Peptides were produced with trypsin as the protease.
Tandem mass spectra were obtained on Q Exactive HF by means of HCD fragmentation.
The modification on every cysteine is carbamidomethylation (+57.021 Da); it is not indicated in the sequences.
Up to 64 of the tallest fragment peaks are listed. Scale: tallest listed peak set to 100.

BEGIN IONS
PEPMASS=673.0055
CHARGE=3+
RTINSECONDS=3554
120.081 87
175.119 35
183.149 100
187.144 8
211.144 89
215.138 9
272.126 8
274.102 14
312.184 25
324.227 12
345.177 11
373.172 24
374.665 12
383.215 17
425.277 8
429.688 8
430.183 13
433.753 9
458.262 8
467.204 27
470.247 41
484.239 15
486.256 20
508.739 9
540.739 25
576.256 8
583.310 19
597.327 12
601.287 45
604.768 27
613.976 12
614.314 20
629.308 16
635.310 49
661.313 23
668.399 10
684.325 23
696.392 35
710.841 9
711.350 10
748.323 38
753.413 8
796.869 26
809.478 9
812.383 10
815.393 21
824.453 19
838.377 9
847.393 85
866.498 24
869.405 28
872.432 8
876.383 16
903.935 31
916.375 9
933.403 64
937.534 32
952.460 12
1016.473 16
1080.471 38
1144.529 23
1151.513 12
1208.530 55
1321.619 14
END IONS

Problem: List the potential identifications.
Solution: {"LPITGDVIGAFGQM[+15.9949]MSAHR": "90%", "LPITGDVIGAFGQMM[+15.9949]SAHR": "5%"}
The peaks do not settle the modification site.

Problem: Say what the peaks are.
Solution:
F immonium 120.081
y1 175.119
a2 183.149
int IT-28 187.144
b2 211.144
int IT 215.138
int GDV 272.126
int TGD 274.102
b3 324.227
int TGDV 373.172
y6^2 374.665
y3 383.215
b4 425.277
y7-18^2 429.688
y7-17^2 430.183
y8^2 467.204
y4 470.247
int PITGD 484.239
y9-64^2 508.739
y9^2 540.739
y10^2 576.256
int PITGDV 583.310
b6 597.327
y5 601.287
y11^2 604.768
y12-64^2 629.308
y18^3 635.310
y12^2 661.313
a7 668.399
y6-64 684.325
b7 696.392
y13^2 710.841
y6 748.323
y15^2 796.869
b8 809.478
y7-64 812.383
y16-64^2 815.393
y16^2 847.393
b9 866.498
y8-64 869.405
y7 876.383
y17^2 903.935
y8-17 916.375
y8 933.403
b10 937.534
y18^2 952.460
y9-64 1016.473
y9 1080.471
y11-64 1144.529
y10 1151.513
y11 1208.530
y12 1321.619